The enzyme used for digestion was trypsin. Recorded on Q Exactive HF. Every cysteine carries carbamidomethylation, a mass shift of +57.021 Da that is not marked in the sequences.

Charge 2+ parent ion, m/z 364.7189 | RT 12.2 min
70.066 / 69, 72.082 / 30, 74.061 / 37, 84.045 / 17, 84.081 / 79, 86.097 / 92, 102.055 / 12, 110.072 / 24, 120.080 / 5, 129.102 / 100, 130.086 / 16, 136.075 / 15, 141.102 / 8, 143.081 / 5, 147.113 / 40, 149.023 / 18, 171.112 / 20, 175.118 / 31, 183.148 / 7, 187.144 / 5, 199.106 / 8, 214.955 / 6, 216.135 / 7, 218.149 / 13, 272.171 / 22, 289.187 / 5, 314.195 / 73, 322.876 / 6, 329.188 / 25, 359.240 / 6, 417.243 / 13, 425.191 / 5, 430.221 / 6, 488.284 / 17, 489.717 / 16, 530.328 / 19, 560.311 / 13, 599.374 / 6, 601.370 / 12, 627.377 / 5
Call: TPLQAAK
Estimated confidence: low
Lower-ranked matches: TPIQAAK, low
Leucine and isoleucine cannot be told apart here.
Fragment ions, taking the likeliest candidate: immonium P 70.066; a1 74.061; immonium Q-NH3 84.045; immonium K-NH3 84.081; immonium L/I 86.097; y1-H2O 129.102; y1-NH3 130.086; int. AA 143.081; y1 147.113; a2 171.112; b2 199.106; y2 218.149; y3 289.187; y6 2+ 314.195; y4 417.243; y5 530.328; y6 627.377